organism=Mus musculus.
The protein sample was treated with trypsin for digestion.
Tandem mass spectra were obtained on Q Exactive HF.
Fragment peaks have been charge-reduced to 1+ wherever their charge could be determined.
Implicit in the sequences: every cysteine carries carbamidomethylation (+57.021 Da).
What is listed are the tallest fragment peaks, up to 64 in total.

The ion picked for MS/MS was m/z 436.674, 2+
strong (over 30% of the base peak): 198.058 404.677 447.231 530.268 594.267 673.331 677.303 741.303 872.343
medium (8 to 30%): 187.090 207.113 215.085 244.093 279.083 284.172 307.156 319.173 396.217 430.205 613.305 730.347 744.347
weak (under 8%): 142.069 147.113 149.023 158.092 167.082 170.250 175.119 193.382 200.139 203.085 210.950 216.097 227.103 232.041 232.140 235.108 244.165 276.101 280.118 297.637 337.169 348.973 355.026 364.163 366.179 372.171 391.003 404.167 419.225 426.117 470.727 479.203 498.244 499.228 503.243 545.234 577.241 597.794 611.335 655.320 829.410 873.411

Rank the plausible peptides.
{"MM(+15.99)M(+15.99)QSGR": "probable", "M(+15.99)MM(+15.99)QSGR": "outside chance"}
Localization is not certain.

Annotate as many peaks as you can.
158.092 [y1-NH3], 175.119 [y1], 215.085 [b2-CH4SO], 232.140 [y2], 279.083 [b2], 297.637 [y5^2], 319.173 [y3], 404.677 [parent-CH4SO^2], 426.117 [b3], 430.205 [y4-NH3], 447.231 [y4], 530.268 [y5-CH4SO], 577.241 [y5-NH3], 594.267 [y5], 677.303 [y6-CH4SO], 741.303 [y6], 872.343 [parent]

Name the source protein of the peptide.
ADP/ATP translocase 1 (Slc25a4, P48962), residues 238 to 244 (not unique: other genes encoding it, 1).

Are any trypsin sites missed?
No missed cleavages.

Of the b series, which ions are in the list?
b2 and b3.